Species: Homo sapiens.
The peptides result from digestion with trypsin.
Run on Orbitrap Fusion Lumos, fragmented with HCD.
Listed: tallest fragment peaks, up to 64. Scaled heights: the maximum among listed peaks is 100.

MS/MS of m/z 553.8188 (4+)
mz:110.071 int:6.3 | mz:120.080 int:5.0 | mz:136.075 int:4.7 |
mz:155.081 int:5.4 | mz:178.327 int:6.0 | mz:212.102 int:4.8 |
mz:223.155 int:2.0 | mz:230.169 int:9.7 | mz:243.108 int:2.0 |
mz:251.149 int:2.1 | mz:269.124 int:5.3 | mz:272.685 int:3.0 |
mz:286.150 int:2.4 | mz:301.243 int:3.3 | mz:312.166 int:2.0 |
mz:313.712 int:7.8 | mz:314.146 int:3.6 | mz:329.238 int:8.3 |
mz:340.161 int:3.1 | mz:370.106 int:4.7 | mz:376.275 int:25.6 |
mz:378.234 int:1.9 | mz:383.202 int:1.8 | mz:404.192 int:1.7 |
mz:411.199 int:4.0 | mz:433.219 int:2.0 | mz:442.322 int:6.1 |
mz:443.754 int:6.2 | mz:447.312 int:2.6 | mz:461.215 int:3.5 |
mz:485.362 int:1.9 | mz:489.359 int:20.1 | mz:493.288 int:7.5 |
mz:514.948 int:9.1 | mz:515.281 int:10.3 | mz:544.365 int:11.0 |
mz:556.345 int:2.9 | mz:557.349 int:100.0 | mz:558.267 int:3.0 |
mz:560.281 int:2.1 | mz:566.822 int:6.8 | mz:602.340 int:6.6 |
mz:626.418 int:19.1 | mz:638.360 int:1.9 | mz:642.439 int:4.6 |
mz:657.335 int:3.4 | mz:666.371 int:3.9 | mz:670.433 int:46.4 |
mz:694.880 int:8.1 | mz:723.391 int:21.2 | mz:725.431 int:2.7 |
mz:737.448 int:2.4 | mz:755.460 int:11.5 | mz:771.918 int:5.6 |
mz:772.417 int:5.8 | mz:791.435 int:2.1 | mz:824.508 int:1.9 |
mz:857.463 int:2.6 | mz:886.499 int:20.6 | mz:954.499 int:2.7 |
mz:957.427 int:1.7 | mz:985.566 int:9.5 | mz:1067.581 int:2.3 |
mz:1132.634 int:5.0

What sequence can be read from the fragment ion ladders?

From precursor m/z 553.8188 and charge 4+, the neutral mass comes to 2211.246 Da.

y series, read from the C-terminus, starting from water plus a proton (19.018):
y1 376.275: +357.257 = K(+229.16)
y2 489.359: +113.084 = L/I
y3 626.418: +137.059 = H
y4 755.460: +129.042 = E
y5 886.499: +131.039 = M
y6 985.566: +99.067 = V
y7 1132.634: +147.068 = F
From the last y ion to the intact peptide (MH+): 1079.62 = unidentified residues

b series, reading in from the N-terminus, initial value a proton (1.007):
b1 329.238: +328.231 = V with the terminal +229.16
b2 442.322: +113.084 = L/I
b3 557.349: +115.027 = D
b4 670.433: +113.084 = L/I
b6 824.508: +154.075 = a mass that would fit G + P

Given the precursor mass, the b ion at 824.508 and the y ion at 1132.634 break bonds that are 256.12 apart: a mass that would fit Q + Q

From these steps alone: [TMT6plex]-VLDL<gap 154.075><gap 256.12>FVMEHLK[TMT6plex]. Leu and Ile weigh the same, so both are written L.

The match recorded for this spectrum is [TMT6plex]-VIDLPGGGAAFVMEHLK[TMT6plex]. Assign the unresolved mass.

- PG: calculated 154.074, observed 154.075
- GGAA: calculated 256.117, observed 256.12
Whole peptide: calculated 2211.249 Da, measured 2211.246.

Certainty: near certain, 99%
Matched peaks: 376.275 -> y(1) | 489.359 -> y(2) | 626.418 -> y(3) | 313.712 -> y(3)^2+ | 755.460 -> y(4) | 378.234 -> y(4)^2+ | 886.499 -> y(5) | 443.754 -> y(5)^2+ | 985.566 -> y(6) | 493.288 -> y(6)^2+ | 1132.634 -> y(7) | 566.822 -> y(7)^2+ | 602.340 -> y(8)^2+ | 666.371 -> y(10)^2+ | 694.880 -> y(11)^2+ | 723.391 -> y(12)^2+ | 771.918 -> y(13)^2+ | 514.948 -> y(13)^3+ | 329.238 -> b(1) | 442.322 -> b(2) | 557.349 -> b(3) | 670.433 -> b(4) | 824.508 -> b(6) | 737.448 -> y(4)-18 | 301.243 -> a(1) | 642.439 -> a(4) | 155.081 -> int. PG | 212.102 -> int. PGG | 223.155 -> int. HL-28 | 243.108 -> int. GGGA | 251.149 -> int. HL | 269.124 -> int. PGGG | 340.161 -> int. PGGGA | 411.199 -> int. PGGGAA | 110.071 -> immonium H | 120.080 -> immonium F | 230.169 -> intact tag | 515.281 -> y(13)^3+ M+1 | 772.417 -> y(13)^2+ M+1